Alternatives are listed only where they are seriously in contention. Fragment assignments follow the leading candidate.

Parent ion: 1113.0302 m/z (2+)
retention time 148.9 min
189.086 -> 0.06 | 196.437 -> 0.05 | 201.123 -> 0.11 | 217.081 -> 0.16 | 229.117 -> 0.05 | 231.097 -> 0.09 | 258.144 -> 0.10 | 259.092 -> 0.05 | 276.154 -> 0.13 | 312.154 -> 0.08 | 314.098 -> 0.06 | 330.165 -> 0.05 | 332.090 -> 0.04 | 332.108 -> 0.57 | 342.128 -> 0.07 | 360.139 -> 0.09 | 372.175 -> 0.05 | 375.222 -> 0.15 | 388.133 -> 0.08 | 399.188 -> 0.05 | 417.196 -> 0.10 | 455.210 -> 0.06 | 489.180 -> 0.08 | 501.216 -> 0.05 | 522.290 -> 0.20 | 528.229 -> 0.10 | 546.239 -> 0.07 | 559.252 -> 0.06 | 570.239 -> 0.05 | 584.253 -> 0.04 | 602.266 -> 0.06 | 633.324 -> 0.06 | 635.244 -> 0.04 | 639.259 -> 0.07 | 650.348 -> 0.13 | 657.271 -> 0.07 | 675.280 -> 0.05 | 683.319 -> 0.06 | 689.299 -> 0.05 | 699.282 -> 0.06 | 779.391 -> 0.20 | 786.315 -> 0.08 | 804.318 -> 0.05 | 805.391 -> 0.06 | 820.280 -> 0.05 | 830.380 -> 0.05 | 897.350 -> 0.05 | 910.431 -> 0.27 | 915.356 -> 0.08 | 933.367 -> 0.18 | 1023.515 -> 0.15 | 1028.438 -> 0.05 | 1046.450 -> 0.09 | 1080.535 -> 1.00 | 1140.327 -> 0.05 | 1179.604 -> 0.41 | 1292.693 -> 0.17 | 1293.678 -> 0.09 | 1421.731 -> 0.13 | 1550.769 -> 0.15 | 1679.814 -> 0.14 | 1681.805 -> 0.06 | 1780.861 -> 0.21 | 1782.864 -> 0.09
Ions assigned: y9 = 1080.535, b3 = 332.108, y10 = 1179.604, y7 = 910.431, y15 = 1780.861, y6 = 779.391, y4 = 522.290, b8 = 933.367, y11 = 1292.693, b2 = 217.081, y13 = 1550.769, y3 = 375.222, y8 = 1023.515, y14 = 1679.814, y12 = 1421.731, y5 = 650.348, y2 = 276.154, internal DI-CO = 201.123, y2-H2O = 258.144, b5-H2O = 528.229, internal TE = 231.097, internal TEE = 360.139, b9 = 1046.450, b8-H2O = 915.356, internal TEEE = 489.180, internal EEE = 388.133, internal DIT-H2O = 312.154, b7-H2O = 786.315, b5 = 546.239, internal TEE-H2O = 342.128, b6-H2O = 657.271, a2 = 189.086, b3-H2O = 314.098, y5-NH3 = 633.324, b9-H2O = 1028.438, internal EE = 259.092, internal EEEL = 501.216, b7 = 804.318, b6 = 675.280, internal DIT = 330.165, internal EEL = 372.175, internal DI = 229.117
Top hit: SEDITEEELVGLMEQFVEK 99%
Chemical formula: C96H153N21O37S; Calculated mass: 2224.0457 Da; Mass error: +0.1 ppm; Share of listed intensity explained: 83%; Backbone bonds with an ion: 16 of 18; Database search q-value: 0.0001

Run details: The sample under study is from Sparus aurata. Conditions of this sample: material: skin mucus; treatment: hypoxia. Protease for the digest: trypsin. The measurements were made on Q Exactive.